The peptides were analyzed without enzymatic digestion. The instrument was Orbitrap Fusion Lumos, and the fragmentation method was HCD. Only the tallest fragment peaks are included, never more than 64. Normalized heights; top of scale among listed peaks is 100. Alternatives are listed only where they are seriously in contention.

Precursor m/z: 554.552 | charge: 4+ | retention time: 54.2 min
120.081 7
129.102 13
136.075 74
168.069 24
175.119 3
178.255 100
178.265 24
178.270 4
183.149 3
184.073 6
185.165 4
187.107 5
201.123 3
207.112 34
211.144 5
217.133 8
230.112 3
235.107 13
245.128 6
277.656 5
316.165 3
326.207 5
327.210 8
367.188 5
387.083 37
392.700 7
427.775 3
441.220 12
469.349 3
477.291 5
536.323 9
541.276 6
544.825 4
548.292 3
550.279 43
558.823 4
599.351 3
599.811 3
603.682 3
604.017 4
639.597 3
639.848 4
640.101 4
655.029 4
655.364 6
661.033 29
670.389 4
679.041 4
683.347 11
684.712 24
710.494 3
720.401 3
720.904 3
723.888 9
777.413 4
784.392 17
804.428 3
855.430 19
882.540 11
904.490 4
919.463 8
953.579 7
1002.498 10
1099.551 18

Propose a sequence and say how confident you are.
YAGDLQKKLVPFATELHER
Conf.: 99%

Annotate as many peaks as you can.
136.075  immonium Y
550.279  y9++
207.112  a2
661.033  y17+++
684.712  y18+++
855.430  y7
1099.551  y9
784.392  y6
235.107  b2
441.220  y3
683.347  y5
1002.498  y8
217.133  int(PF-CO)
120.081  immonium F
392.700  y6++
245.128  int(PF)
541.276  y9-H2O++
367.188  y9+++
277.656  y4++
558.823  b10++
904.490  b8
604.017  y15+++ 13C
316.165  int(PFA)
175.119  y1
469.349  int(KKLV)
720.904  y12++ 13C
720.401  y12++
603.682  y15+++
599.811  y10++

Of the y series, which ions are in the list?
y1, y3, y4, y5, y6, y7, y8, y9, y10, y12, y15, y17 and y18.

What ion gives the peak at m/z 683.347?
For m/z 683.347, the assignment is y5: the last 5 residues (ELHER), charge 1+.

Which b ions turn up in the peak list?
b2, b8 and b10.

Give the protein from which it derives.
Apolipoprotein A-IV (APOA4, P06727), residues 72 to 90.